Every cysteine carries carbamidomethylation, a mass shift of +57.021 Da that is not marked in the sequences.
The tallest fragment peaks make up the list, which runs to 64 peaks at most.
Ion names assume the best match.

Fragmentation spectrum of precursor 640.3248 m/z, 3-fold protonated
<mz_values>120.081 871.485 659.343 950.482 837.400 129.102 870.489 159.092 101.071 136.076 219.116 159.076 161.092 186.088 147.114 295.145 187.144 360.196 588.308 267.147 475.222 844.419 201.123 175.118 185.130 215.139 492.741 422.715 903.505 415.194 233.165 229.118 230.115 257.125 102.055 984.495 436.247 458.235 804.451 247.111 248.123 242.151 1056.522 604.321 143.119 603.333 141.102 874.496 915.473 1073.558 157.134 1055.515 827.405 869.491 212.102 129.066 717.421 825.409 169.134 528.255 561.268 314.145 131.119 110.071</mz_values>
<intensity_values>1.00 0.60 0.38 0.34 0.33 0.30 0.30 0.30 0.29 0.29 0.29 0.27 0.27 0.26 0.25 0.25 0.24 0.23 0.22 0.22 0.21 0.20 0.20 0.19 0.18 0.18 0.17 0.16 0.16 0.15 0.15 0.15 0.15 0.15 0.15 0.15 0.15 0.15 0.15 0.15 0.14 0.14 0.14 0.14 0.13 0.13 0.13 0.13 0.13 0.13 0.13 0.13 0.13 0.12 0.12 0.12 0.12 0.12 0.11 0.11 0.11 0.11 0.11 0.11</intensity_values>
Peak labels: 101.07 -> Imm-Q, 161.09 -> y2, 219.12 -> a2, 230.12 -> y3-H2O, 242.15 -> int IAG, 247.11 -> b2, 248.12 -> y3, 257.13 -> int AGQ, 314.15 -> int QGQ, 360.20 -> b3, 415.19 -> y5-H2O, 475.22 -> b4, 561.27 -> y6, 588.31 -> b5, 659.34 -> b6, 827.41 -> b8-NH3, 844.42 -> b8, 915.47 -> b9, 984.50 -> b10-H2O, 1055.52 -> b11-H2O, 1056.52 -> b11-H2O isotope
Putative peptide: M[+15.9949]VLDIAGQASALATQGQSAA, probability 99%
Formula: C79H135N23O30S | Explained intensity: 30% | Bond coverage: 10 of 19 | Precursor neutral mass: 1917.953 Da | Residues whose order the peaks leave open: M1-V2, G7-Q8, S10-T14, Q15-Q17

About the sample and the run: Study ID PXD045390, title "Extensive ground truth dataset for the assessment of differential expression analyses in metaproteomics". Proteolysis was carried out with trypsin. The instrument in this experiment was Orbitrap Exploris 480; ions were fragmented by HCD.